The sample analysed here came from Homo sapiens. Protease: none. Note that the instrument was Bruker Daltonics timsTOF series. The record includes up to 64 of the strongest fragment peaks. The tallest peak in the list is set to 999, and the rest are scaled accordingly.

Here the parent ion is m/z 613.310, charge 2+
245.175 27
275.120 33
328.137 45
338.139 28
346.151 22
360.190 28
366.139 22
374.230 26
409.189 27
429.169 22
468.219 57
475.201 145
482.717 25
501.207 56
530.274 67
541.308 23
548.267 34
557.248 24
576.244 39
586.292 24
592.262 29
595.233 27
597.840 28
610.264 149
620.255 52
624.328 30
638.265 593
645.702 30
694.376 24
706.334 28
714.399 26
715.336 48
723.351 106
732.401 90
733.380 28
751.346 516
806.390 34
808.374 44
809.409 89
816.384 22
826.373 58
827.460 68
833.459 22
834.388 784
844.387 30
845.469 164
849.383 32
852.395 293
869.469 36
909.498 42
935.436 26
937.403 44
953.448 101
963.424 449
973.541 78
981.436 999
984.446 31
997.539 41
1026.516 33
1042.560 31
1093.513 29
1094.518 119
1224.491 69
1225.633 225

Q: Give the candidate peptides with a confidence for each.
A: HHAEYLTELL, 99%

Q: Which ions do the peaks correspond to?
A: 275.120 -> b2 | 338.139 -> internal-HAE | 374.230 -> y3 | 475.201 -> b4 | 501.207 -> internal-HAEY | 610.264 -> a5 | 620.255 -> b5-H2O | 638.265 -> b5 | 723.351 -> a6 | 751.346 -> b6 | 834.388 -> b7-H2O | 852.395 -> b7 | 953.448 -> a8 | 963.424 -> b8-H2O | 981.436 -> b8 | 1094.518 -> b9

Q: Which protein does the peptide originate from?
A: ATP-dependent RNA helicase DDX54 (DDX54, Q8TDD1), residues 349 to 358.